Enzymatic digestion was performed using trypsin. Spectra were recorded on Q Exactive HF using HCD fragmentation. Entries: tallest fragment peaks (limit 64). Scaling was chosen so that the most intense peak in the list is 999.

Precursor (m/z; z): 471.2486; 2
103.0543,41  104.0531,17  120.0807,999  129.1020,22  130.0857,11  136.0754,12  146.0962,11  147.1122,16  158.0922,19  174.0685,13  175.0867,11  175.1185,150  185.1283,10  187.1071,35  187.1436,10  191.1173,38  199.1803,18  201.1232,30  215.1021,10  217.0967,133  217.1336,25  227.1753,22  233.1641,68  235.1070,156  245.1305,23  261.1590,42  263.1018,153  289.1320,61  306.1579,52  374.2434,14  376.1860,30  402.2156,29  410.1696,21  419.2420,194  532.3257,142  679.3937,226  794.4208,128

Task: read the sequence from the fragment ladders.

In neutral form, the 2+ precursor at m/z 471.2486 has a mass of 940.483 Da.

y series, read from the C-terminus, starting from water plus a proton (19.018):
y1 175.1185: +156.1007 = R
y2 306.1579: +131.0394 = M
y3 419.2420: +113.0841 = L/I
y4 532.3257: +113.0837 = L/I
y5 679.3937: +147.0680 = F
y6 794.4208: +115.0271 = D
Last y ion to MH+: 147.07 = F

b ions in order from the N-terminus, measured from a proton (1.007):
b2 263.1018: +262.0945 = possibly D + F, or M + M (order not shown)
b3 410.1696: +147.0678 = F

The peptide comes out as FDFIIMR, calculated mass 940.484 Da. The steps do not tell L from I, so the letters chosen there are not shown by the ladders.

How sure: confident
Peak annotations: 104.05 imm(M) | 120.08 imm(F) | 158.09 y1-NH3 | 175.12 y1 | 199.18 int. II-CO | 227.18 int. II | 233.16 int. FI-CO | 235.11 a2 | 245.13 int. IM | 261.16 int. FI | 263.10 b2 | 289.13 y2-NH3 | 306.16 y2 | 374.24 int. FII | 376.19 int. DFI | 402.22 y3-NH3 | 410.17 b3 | 419.24 y3 | 532.33 y4 | 679.39 y5 | 794.42 y6